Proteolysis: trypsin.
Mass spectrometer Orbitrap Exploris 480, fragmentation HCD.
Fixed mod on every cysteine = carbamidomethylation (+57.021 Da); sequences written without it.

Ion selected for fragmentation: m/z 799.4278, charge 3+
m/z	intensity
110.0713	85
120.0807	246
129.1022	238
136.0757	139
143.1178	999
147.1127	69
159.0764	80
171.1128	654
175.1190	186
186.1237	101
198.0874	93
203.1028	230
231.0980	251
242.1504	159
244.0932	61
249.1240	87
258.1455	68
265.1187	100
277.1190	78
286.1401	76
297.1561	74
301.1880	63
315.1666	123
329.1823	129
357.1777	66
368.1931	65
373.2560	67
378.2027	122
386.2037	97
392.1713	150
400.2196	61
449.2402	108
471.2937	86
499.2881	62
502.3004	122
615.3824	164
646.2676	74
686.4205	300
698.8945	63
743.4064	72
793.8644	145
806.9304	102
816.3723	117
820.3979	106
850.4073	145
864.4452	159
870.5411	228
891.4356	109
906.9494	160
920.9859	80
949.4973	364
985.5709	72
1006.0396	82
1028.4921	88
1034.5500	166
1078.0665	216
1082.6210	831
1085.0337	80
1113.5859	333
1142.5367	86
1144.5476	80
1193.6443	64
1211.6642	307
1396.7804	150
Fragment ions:
175.1190 → y1
373.2560 → y3
502.3004 → y4
615.3824 → y5
686.4205 → y6
870.5411 → y8
985.5709 → y9
1082.6210 → y10
1211.6642 → y11
1396.7804 → y13
698.8945 → y13^2
806.9304 → y15^2
864.4452 → y16^2
920.9859 → y17^2
949.4973 → y18^2
1006.0396 → y19^2
1034.5500 → y20^2
1078.0665 → y21^2
1113.5859 → y22^2
171.1128 → b2
242.1504 → b3
329.1823 → b4
386.2037 → b5
499.2881 → b6
1193.6443 → y11-H2O
368.1931 → b5-H2O
143.1178 → a2
301.1880 → a4
471.2937 → a6
159.0764 → internal AS
186.1237 → internal GK
258.1455 → internal KE
286.1401 → internal GID
297.1561 → internal EGK-H2O
315.1666 → internal EGK
Possible peptides:
1. AVASGLGIDSEGKEPDALALEVVR	confident, 99%
Chemical formula: C103H174N28O37
Precursor mass error: +0.9 ppm
Matched intensity: 67%
Measured neutral mass: 2395.262 Da